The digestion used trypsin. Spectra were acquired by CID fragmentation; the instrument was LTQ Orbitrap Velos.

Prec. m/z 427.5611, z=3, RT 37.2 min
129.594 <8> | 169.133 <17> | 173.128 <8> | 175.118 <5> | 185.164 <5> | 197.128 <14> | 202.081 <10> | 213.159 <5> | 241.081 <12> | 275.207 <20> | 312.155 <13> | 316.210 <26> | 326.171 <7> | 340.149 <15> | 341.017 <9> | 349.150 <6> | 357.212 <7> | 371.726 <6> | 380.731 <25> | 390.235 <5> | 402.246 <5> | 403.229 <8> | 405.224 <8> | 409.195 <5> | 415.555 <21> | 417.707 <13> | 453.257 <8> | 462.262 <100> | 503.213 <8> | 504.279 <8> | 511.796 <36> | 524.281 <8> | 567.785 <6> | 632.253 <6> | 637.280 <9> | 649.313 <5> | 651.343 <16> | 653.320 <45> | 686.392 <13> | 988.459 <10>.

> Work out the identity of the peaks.
y(7)^2 (462.26), y(8)^2 (511.80), y(5)^2 (316.21), y(6)^2 (380.73), y(2) (275.21), b(3)-H2O (340.15), b(2)-H2O (241.08), b(8)-H2O (988.46), y(2)-NH3^2 (129.59), b(4)-H2O (503.21), y(7)-H2O^2 (453.26), internal KLD (357.21), y(6)-H2O^2 (371.73), b(9)^2 (567.79), b(5)-H2O (632.25), y(3) (390.24)

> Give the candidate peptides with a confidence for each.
{"EEVYEKLDKK": "99%"}

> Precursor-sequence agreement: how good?
The theoretical value, m/z 427.5626, yields a relative error of -3.5 ppm.

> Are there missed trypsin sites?
2, C-terminal to K6 and K9.